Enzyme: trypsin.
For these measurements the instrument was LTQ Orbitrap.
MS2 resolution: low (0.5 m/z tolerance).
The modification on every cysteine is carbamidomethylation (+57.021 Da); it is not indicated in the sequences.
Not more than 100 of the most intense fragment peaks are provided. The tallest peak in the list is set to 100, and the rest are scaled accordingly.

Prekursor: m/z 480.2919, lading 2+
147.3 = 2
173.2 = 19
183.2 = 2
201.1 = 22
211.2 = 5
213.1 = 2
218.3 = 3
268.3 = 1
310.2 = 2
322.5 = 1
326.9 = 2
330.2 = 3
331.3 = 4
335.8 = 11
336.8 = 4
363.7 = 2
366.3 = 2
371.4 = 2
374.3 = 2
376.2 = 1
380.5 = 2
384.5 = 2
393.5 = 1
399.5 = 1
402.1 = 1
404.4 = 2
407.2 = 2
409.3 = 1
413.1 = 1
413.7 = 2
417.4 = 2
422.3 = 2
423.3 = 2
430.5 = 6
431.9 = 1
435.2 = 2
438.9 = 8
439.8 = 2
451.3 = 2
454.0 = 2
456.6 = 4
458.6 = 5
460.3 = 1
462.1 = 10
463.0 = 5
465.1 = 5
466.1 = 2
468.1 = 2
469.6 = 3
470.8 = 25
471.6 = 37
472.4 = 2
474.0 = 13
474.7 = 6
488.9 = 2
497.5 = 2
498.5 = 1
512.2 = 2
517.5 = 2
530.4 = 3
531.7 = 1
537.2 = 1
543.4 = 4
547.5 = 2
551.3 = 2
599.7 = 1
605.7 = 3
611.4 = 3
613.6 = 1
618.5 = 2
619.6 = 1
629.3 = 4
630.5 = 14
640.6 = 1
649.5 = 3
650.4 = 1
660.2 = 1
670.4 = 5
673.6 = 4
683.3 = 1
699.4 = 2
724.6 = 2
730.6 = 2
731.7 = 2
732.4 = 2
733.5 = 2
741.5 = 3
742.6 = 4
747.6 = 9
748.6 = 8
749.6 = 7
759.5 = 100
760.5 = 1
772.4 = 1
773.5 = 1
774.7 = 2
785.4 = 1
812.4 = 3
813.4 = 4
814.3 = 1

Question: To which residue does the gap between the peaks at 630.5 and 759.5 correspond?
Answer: The spacing of 129.0 matches glutamate (E), whose residue mass is 129.0.

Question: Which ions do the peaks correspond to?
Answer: 218.3 [y2], 331.3 [y3], 543.4 [y5], 630.5 [y6], 759.5 [y7], 201.1 [b2], 330.2 [b3], 530.4 [b5], 629.3 [b6], 813.4 [b8], 741.5 [y7-H2O], 611.4 [b6-H2O], 173.2 [a2], 471.6 [prec-H2O 2+], 760.5 [y7 M+1], 814.3 [b8 M+1]

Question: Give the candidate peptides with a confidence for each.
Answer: SIESIVIAK (99%)

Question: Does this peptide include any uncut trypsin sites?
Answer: Count: 0.

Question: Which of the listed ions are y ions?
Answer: y2, y3, y5, y6 and y7.